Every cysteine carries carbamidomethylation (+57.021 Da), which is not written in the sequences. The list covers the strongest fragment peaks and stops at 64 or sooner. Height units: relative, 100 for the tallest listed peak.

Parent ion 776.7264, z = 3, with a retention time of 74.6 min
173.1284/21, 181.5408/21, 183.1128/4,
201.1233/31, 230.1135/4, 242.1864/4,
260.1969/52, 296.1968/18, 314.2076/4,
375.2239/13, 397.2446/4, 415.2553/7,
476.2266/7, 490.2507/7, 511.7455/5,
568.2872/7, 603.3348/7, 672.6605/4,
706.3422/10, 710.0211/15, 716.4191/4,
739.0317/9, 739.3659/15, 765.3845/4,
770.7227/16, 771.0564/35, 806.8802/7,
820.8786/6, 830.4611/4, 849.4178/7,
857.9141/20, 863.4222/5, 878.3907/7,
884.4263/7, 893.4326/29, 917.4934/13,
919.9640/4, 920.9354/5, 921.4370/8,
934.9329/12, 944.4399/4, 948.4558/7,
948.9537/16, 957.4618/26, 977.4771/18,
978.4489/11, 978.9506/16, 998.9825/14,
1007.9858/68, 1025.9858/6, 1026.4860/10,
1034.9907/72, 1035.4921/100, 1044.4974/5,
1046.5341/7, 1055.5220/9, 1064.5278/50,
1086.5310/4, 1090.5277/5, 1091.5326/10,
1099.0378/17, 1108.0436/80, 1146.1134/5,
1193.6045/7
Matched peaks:
m/z 173.13: a(2)
m/z 183.11: b(2)-H2O
m/z 201.12: b(2)
m/z 230.11: TQ internal
m/z 242.19: y(2)-H2O
m/z 260.20: y(2)
m/z 296.20: b(3)-H2O
m/z 314.21: b(3)
m/z 375.22: y(3)
m/z 397.24: b(4)-H2O
m/z 415.26: b(4)
m/z 490.25: y(4)
m/z 603.33: y(5)
m/z 710.02: y(19)^3
m/z 716.42: y(6)
m/z 739.03: y(20)^3
m/z 739.37: y(20)^3 13C
m/z 770.72: parent-H2O^3
m/z 771.06: parent-NH3^3
m/z 830.46: y(7)
m/z 857.91: y(15)^2
m/z 884.43: y(16)-H2O^2
m/z 893.43: y(16)^2
m/z 917.49: y(8)
m/z 948.46: y(17)-H2O^2
m/z 948.95: y(17)-NH3^2
m/z 957.46: y(17)^2
m/z 998.98: y(18)-H2O^2
m/z 1007.99: y(18)^2
m/z 1046.53: y(9)
m/z 1055.52: y(19)-H2O^2
m/z 1064.53: y(19)^2
m/z 1099.04: y(20)-H2O^2
m/z 1108.04: y(20)^2
m/z 1193.60: y(10)
Call: ISLTQAGLEALFESNLLDDLK with a calcium ion in place of two protons (+37.947 Da); the site is not settled (confidence 0.90)
Protein: 26S proteasome non-ATPase regulatory subunit 5 (PSMD5, Q16401) | Position in protein: 152-172 | Neutral mass: 2327.157 Da

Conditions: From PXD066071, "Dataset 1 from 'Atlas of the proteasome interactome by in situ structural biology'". This one is from Homo sapiens. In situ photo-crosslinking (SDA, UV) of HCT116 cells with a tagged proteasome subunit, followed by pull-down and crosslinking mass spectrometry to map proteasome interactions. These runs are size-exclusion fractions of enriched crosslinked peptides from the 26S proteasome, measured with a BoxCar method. Conditions of this sample: treatment: in situ SDA crosslinking with UV; fraction: SEC fraction 5. Protease: trypsin. Run on Orbitrap Eclipse.